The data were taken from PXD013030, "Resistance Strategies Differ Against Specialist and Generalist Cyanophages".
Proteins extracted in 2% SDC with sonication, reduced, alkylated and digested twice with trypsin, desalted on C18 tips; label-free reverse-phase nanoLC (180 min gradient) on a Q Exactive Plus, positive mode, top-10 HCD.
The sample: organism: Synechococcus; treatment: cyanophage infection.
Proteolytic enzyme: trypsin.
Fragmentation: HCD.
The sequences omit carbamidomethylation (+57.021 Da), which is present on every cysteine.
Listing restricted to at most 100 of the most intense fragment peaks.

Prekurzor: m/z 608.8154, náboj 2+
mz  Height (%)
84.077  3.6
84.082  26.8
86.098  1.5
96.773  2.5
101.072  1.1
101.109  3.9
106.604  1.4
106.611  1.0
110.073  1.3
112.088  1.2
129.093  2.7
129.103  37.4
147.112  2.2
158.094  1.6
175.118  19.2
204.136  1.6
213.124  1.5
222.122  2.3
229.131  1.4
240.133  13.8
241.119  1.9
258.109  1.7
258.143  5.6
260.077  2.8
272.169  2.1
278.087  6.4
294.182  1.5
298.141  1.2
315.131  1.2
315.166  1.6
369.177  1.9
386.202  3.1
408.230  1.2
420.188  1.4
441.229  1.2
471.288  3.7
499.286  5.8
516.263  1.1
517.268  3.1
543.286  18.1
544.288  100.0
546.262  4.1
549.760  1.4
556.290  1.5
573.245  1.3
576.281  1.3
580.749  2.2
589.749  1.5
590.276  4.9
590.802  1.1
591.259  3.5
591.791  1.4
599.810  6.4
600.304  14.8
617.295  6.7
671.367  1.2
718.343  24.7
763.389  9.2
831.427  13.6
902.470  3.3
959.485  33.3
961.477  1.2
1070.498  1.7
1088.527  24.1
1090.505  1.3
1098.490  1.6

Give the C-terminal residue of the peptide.
The residue is arginine (R).

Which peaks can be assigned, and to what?
m/z 175.118: y1
m/z 546.262: y4
m/z 617.295: y5
m/z 718.343: y6
m/z 831.427: y7
m/z 902.470: y8
m/z 959.485: y9
m/z 1088.527: y10
m/z 258.143: b2
m/z 315.166: b3
m/z 386.202: b4
m/z 499.286: b5
m/z 671.367: b7
m/z 158.094: y1-NH3
m/z 240.133: b2-H2O
m/z 241.119: b2-NH3
m/z 298.141: b3-NH3
m/z 369.177: b4-NH3
m/z 101.109: a1
m/z 471.288: a5
m/z 599.810: prec-H2O++
m/z 600.304: prec-NH3++
m/z 258.109: int QE
m/z 86.098: immonium L/I
m/z 101.072: immonium Q

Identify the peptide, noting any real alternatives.
KEGAITANQER (almost certain)

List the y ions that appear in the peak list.
y1, y4, y5, y6, y7, y8, y9 and y10.

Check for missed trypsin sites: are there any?
missed=1; after K1.

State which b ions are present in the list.
b2, b3, b4, b5 and b7.

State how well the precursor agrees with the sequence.
The error is -3.7 ppm relative to the theoretical m/z of 608.8177.